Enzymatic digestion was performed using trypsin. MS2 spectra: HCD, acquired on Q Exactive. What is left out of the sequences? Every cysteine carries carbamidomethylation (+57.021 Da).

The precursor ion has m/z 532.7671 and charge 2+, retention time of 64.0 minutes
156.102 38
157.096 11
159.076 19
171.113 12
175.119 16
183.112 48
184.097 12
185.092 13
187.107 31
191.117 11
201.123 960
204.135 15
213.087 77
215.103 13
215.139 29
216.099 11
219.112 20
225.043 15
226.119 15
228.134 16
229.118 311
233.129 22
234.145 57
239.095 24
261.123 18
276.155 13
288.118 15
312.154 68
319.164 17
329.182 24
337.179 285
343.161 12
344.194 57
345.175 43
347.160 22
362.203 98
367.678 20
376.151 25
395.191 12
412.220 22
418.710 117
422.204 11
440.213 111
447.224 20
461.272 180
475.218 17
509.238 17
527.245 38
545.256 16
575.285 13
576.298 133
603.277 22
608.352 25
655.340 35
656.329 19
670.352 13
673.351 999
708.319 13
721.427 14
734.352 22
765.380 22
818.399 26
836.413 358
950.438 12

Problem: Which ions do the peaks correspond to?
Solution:
y2 234.145
y3 362.203
y4 461.272
y5 576.298
y6 673.351
y6++ 337.179
y7 836.413
y7++ 418.710
b2 229.118
y3-H2O 344.194
y3-NH3 345.175
y6-H2O 655.340
y6-NH3 656.329
y7-H2O 818.399
a2 201.123
PD-CO internal 185.092
DV-CO internal 187.107
PD internal 213.087
DV internal 215.103
QS internal 216.099
VQ internal 228.134
YP-CO internal 233.129
YP internal 261.123
PDV internal 312.154
DVQ internal 343.161
YPD internal 376.151
PDVQ internal 440.213
YPDV internal 475.218
PDVQS internal 527.245

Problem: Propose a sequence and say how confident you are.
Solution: DIYPDVQSK
Match confidence: high
Alternatives: n/a

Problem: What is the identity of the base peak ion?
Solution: For m/z 673.351, the assignment is y6: the last 6 residues (PDVQSK), charge 1+.

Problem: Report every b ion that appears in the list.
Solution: b2.

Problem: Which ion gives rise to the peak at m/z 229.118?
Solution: m/z 229.118: b2, the first 2 residues (DI), charge 1+.

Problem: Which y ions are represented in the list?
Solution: y2, y3, y4, y5, y6 and y7.